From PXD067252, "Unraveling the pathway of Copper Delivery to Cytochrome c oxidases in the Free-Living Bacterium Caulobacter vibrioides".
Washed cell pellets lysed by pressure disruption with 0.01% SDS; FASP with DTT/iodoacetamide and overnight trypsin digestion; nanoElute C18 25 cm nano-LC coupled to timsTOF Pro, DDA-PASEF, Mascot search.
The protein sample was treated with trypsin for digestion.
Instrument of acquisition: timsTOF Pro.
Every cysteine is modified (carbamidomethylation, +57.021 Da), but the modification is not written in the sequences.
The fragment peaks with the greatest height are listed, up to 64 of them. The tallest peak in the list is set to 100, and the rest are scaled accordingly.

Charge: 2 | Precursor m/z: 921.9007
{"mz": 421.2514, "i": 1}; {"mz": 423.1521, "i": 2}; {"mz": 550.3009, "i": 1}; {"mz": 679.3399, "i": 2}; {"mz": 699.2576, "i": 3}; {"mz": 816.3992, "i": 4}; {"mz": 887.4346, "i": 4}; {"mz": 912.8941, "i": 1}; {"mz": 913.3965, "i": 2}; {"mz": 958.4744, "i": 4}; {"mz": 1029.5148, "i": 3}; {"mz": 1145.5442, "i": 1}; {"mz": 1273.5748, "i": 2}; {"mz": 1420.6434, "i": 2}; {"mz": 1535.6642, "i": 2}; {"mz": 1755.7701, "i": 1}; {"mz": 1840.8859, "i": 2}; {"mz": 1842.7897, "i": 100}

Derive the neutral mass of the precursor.
Mass (neutral) 1841.787 Da, computed as (m/z − 1.00728) × 2.

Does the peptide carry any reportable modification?
No modifications to list.

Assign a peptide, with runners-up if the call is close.
SGYDFEDAAAHEEFVR
Conf.: confident

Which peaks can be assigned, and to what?
421.2514 y3, 423.1521 b4, 550.3009 y4, 679.3399 y5, 699.2576 b6, 816.3992 y6, 887.4346 y7, 912.8941 prec-H2O 2+, 913.3965 prec-NH3 2+, 958.4744 y8, 1029.5148 y9, 1273.5748 y11, 1420.6434 y12, 1535.6642 y13, 1755.7701 y15, 1842.7897 prec